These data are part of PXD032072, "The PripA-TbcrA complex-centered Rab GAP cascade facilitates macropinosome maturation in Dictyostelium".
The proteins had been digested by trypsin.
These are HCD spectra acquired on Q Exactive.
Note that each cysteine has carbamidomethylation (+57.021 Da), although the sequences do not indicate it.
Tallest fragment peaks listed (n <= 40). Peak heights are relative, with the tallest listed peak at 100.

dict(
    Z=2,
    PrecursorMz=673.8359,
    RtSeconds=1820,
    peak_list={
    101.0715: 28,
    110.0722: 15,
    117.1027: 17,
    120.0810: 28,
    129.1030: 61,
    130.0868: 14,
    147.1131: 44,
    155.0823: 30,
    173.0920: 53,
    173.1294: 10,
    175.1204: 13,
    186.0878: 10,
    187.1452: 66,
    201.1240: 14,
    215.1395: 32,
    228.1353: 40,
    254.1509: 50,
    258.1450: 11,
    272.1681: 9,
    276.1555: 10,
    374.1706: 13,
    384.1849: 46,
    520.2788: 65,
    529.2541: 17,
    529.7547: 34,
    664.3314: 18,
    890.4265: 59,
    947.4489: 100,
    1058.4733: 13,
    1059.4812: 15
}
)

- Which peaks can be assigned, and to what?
    147.1131 y1
  276.1555 y2
  520.2788 y4
  664.3314 y6
  890.4265 y8
  947.4489 y9
  173.0920 b2
  129.1030 y1-H2O
  130.0868 y1-NH3
  258.1450 y2-H2O
  1058.4733 y10-NH3
  529.2541 y10-H2O++
  155.0823 b2-H2O
  254.1509 b3-H2O
  173.1294 int(TV-CO)
  186.0878 int(QG)
  201.1240 int(TV)
  228.1353 int(VQ)
  374.1706 int(PFE)
  101.0715 imm Q
  120.0810 imm F
  1059.4812 y10-NH3 isotope

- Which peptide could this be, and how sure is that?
  ATVQGPEGSPFEK (0.99)

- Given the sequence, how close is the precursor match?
  theoretical_mz=673.8330; error=+4.3 ppm.

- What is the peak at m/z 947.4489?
  The ion y9 accounts for m/z 947.4489: the last 9 residues (GPEGSPFEK), charge 1+.

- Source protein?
  Ubiquitin conjugating enzyme E2 B (ubcB, Q94490), residues 36 to 48.

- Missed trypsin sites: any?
  Zero missed sites.